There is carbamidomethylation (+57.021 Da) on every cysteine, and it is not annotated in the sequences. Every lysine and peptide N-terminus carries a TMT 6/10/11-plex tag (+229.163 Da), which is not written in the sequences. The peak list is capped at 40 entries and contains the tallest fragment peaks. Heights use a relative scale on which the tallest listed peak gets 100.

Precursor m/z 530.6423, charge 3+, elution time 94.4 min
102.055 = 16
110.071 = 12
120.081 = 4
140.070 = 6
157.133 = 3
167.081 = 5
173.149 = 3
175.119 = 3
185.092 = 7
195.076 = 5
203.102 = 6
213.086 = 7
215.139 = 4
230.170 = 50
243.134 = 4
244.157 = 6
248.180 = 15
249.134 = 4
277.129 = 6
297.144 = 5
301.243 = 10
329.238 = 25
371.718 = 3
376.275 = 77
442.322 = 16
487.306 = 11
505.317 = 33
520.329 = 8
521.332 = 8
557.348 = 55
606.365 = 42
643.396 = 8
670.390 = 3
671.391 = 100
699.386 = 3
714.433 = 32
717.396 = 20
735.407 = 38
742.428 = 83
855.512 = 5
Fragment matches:
- y1, 376.275
- y2, 505.317
- y3, 606.365
- y4, 735.407
- b1, 329.238
- b2, 442.322
- b3, 557.348
- b4, 671.391
- b5, 742.428
- b6, 855.512
- y2-18, 487.306
- y2-18^2+, 244.157
- y4-18, 717.396
- a1, 301.243
- a4, 643.396
- a5, 714.433
- internal IE-28, 215.139
- internal IE, 243.134
- imm. E, 102.055
- tag ion, 230.170
Rank 1: VLDNAIETEK
Confidence: secure, 99%
Theoretical neutral mass: 1588.9078 Da
Precursor mass error: -1.7 ppm
Cleavages seen: 9 of 9
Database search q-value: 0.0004
From protein: Spectrin beta chain, non-erythrocytic 1 (Sptbn1, Q62261)
Protein positions: 293-302
Taxon: Mus musculus
Neutral mass: 1588.905 Da

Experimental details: The origin of the sample is Mus musculus. Recorded for this sample: material: primary lung fibroblasts; tmt channels: control, hypoosmotic, hyperosmotic, low temperature, high temperature (duplicates) mixed in one run. Digestion: trypsin. Note that the data were acquired on Q Exactive with HCD fragmentation.